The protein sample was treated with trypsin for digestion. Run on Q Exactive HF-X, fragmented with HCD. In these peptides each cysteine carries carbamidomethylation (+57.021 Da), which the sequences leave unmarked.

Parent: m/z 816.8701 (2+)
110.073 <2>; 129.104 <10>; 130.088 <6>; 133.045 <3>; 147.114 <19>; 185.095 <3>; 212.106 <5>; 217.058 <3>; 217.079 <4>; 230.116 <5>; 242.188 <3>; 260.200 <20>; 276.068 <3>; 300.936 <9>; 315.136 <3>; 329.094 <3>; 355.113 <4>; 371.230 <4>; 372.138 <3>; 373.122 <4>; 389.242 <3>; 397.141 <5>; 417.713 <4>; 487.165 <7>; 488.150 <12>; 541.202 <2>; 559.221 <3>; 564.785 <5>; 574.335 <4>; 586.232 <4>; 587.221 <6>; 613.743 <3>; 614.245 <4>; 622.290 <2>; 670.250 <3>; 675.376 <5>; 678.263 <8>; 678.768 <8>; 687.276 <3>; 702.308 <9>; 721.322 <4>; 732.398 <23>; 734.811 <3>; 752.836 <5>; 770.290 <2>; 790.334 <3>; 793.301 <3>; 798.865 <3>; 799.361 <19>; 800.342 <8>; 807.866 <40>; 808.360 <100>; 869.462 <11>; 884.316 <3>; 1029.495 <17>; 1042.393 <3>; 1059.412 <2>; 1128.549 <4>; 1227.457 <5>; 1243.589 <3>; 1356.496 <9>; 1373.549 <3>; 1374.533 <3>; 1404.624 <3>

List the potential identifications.
#1 QTCDVCHGTGQEIK (confidence 0.99)

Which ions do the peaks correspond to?
110.073 [imm(H)] | 129.104 [y1-H2O] | 130.088 [y1-NH3] | 133.045 [imm(C(cam))] | 147.114 [y1] | 212.106 [b2-H2O] | 230.116 [b2] | 242.188 [y2-H2O] | 260.200 [y2] | 276.068 [internal CD] | 315.136 [internal GQE] | 371.230 [y3-H2O] | 372.138 [b3-H2O] | 373.122 [b3-NH3] | 389.242 [y3] | 487.165 [b4-H2O] | 488.150 [b4-NH3] | 564.785 [y10^2+] | 574.335 [y5] | 586.232 [b5-H2O] | 587.221 [b5-NH3] | 613.743 [b11-H2O^2+] | 614.245 [b11-NH3^2+] | 622.290 [y11^2+] | 675.376 [y6] | 678.263 [b12-H2O^2+] | 678.768 [b12-NH3^2+] | 687.276 [b12^2+] | 702.308 [y12^2+] | 732.398 [y7] | 734.811 [b13-H2O^2+] | 752.836 [y13^2+] | 807.866 [p-H2O^2+] | 808.360 [p-NH3^2+] | 869.462 [y8] | 884.316 [b7-NH3] | 1029.495 [y9] | 1042.393 [b9-NH3] | 1059.412 [b9] | 1128.549 [y10] | 1227.457 [b11-NH3] | 1243.589 [y11] | 1356.496 [b12-NH3] | 1373.549 [b12]